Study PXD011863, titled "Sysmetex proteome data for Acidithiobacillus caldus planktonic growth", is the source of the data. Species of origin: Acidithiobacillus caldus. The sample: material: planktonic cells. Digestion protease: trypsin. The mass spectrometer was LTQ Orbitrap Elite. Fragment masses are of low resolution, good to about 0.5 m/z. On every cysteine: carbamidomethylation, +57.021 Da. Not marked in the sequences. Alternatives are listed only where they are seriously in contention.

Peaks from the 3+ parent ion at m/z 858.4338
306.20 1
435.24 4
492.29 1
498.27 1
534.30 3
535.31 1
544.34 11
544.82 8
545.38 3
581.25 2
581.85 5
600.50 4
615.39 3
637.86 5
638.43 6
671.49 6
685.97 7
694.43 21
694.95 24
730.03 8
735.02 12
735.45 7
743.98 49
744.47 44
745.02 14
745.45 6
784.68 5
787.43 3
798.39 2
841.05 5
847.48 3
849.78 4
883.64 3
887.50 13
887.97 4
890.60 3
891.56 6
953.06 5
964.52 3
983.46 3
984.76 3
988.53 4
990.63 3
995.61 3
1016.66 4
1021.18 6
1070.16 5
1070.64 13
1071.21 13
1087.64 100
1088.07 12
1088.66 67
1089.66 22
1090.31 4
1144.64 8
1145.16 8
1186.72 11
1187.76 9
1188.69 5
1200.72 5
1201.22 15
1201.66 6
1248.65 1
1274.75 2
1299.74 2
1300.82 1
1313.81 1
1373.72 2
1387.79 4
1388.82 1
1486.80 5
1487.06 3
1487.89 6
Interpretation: REGLEDQFGEILVPVEEVVEMR (confidence 0.90)
Elemental formula: C112H181N29O38S
Calculated mass: 2572.2843 Da
Mass error: -1.8 ppm
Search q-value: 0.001
Protein: Transcription termination/antitermination protein NusG (nusG, A0A1E7YQN2)
Neutral mass: 2572.280 Da
Fragment matches: 306.20 y2; 435.24 y3; 534.30 y4; 544.34 y9++; 615.39 y5-H2O; 637.86 b11++; 694.43 b12++; 735.02 b13-H2O++; 743.98 b13++; 891.56 y7; 990.63 y8; 1070.16 b19++; 1087.64 y9; 1186.72 y10; 1187.76 y10 M+1; 1274.75 b11; 1299.74 y11; 1300.82 y11 M+1; 1387.79 b12; 1388.82 b12 M+1; 1486.80 b13